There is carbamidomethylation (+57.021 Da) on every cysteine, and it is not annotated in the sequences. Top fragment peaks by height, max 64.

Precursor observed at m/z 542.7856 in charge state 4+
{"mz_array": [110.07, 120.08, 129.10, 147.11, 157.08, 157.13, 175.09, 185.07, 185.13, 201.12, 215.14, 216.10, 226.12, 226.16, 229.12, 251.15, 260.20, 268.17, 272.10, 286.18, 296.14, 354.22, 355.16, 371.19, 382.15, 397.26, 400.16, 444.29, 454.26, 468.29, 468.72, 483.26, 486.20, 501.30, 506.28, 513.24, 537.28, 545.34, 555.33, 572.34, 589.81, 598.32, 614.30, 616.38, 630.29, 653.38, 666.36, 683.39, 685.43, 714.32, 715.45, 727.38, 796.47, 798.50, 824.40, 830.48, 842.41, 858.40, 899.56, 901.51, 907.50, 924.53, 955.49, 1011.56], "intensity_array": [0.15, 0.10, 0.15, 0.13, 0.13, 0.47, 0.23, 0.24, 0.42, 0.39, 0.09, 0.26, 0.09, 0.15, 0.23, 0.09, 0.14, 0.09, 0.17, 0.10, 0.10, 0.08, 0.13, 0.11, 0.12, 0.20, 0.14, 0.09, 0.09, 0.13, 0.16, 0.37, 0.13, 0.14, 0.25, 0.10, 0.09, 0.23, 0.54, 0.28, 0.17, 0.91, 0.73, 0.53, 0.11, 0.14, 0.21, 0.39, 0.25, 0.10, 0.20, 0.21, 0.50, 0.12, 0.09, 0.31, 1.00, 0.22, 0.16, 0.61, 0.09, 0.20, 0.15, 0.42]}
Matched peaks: [(147.11, "y1 +K"), (260.20, "y2 +L"), (397.26, "y3 +H"), (468.29, "y4 +A"), (555.33, "y5 +S"), (683.39, "y6 +Q"), (796.47, "y7 +L"), (924.53, "y8 +Q"), (1011.56, "y9 +S"), (506.28, "y9^2+"), (226.16, "b2 +KP"), (354.22, "b3 +Q"), (483.26, "b4 +E"), (614.30, "b5 +M"), (727.38, "b6 +I"), (842.41, "b7 +D"), (955.49, "b8 +I"), (129.10, "y1-H2O"), (666.36, "y6-NH3"), (907.50, "y8-NH3"), (454.26, "y8-NH3^2+"), (598.32, "y10-H2O^2+"), (824.40, "b7-H2O"), (201.12, "int(ID-CO)"), (216.10, "int(SQ)"), (226.12, "int(PQ)"), (229.12, "int(ID)"), (251.15, "int(HL)"), (296.14, "int(SAH)"), (355.16, "int(PQE)"), (486.20, "int(PQEM)"), (714.32, "int(PQEMID)"), (110.07, "H immonium")]
Suggested sequence: KPQEMIDIW[Oxidation]SQLQSAHLK
Estimated confidence: fairly high
Alternative assignments: KPQEM[Oxidation]IDIWSQLQSAHLK - very low
The peaks do not settle the modification site.
Molecular formula: C96H154N26O29S | Monoisotopic mass: 2167.1096 Da | Matched intensity: 58% | Bond coverage: 16 of 17 | Protein's organism: Homo sapiens

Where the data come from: Source organism: Homo sapiens. Protein cleavage by trypsin. Precursors were fragmented using HCD.